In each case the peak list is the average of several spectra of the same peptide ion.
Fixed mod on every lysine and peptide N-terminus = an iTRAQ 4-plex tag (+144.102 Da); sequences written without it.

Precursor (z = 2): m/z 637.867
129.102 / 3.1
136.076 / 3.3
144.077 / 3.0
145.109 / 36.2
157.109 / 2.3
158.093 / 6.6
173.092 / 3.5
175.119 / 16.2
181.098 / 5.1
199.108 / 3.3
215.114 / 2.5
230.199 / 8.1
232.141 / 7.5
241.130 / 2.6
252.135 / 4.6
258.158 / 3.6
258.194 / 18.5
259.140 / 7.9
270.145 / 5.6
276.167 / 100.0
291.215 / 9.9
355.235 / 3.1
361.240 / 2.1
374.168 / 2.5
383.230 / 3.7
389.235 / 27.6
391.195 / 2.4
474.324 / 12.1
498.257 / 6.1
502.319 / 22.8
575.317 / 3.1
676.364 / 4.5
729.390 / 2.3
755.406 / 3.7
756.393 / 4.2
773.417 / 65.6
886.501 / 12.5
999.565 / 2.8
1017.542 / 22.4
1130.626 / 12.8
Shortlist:
  IMLPTAIDTR (very high, 99%)
Mods: only the fixed ones | Elemental formula: C53[13C]3H99N14[15N]O16S | Monoisotopic mass: 1273.7186 Da | Share of listed intensity explained: 89% | Bonds covered: 8 of 9 | Order not fixed by the main ion series: A6-I7
What each peak is: 276.167 [y2] | 773.417 [y7] | 145.109 [tag ion] | 389.235 [b2] | 502.319 [b3] | 1017.542 [y9] | 258.194 [b1] | 175.119 [y1] | 886.501 [y8] | 474.324 [a3] | 230.199 [a1] | 259.140 [y2-17] | 158.093 [y1-17] | 498.257 [PTAID internal] | 270.145 [PTA internal] | 181.098 [PT-18 internal] | 252.135 [PTA-18 internal] | 676.364 [y6] | 756.393 [y7-17] | 383.230 [LPTA internal] | 755.406 [y7-18] | 258.158 [y2-18] | 173.092 [TA internal] | 199.108 [PT internal] | 575.317 [y5] | 999.565 [b8] | 374.168 [y3-17] | 391.195 [y3] | 157.109 [y1-18] | 361.240 [a2]

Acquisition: The sample derives from Plasmodium falciparum. Spectra were acquired by HCD fragmentation.